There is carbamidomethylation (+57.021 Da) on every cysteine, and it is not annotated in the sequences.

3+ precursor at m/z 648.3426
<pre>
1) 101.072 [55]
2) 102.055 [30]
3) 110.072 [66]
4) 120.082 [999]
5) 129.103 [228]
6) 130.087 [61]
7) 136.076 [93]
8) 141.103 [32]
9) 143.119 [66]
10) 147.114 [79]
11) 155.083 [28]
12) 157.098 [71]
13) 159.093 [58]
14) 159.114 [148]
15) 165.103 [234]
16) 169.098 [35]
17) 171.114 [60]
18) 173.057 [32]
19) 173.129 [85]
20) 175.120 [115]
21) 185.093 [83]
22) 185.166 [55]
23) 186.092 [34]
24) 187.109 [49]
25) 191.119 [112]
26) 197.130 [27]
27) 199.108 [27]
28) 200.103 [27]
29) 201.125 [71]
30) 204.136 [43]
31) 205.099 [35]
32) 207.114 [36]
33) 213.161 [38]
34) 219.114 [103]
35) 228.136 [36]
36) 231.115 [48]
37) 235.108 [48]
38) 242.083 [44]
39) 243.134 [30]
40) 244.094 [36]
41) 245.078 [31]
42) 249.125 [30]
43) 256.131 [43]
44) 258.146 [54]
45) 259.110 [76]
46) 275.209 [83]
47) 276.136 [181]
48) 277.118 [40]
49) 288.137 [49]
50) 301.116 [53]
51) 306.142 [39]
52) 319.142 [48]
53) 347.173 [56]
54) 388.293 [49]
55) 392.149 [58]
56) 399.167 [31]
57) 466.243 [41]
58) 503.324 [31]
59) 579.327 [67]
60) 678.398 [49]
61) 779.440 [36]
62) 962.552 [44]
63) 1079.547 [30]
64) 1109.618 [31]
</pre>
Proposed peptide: FQAFSLGLGDQFEDIKK
Match confidence: secure
Elemental formula: C90H135N21O27
Precursor error: +11.5 ppm
Share of listed intensity explained: 46%
Bonds covered: 8 of 16
Protein match: Pyruvate carboxylase (CSKR_100146, A0A8T1LZE6)
Location: 883-899
Organism: Clonorchis sinensis
Fragment ions: {"147.114": "y1", "275.209": "y2", "388.293": "y3", "503.324": "y4", "779.440": "y6", "1079.547": "y9", "276.136": "b2", "347.173": "b3", "129.103": "y1-H2O", "130.087": "y1-NH3", "259.110": "b2-NH3", "228.136": "GLG internal", "258.146": "SLG internal", "301.116": "GDQ internal", "392.149": "FED internal", "101.072": "imm. Q", "102.055": "imm. E", "120.082": "imm. F"}

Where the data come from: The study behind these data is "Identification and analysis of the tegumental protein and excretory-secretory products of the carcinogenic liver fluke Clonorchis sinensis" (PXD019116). Species listed for the study: Rattus norvegicus and Clonorchis sinensis. Experimental condition: time: adult stage. The peptides come from proteins digested with trypsin. Measured on LTQ Orbitrap Elite.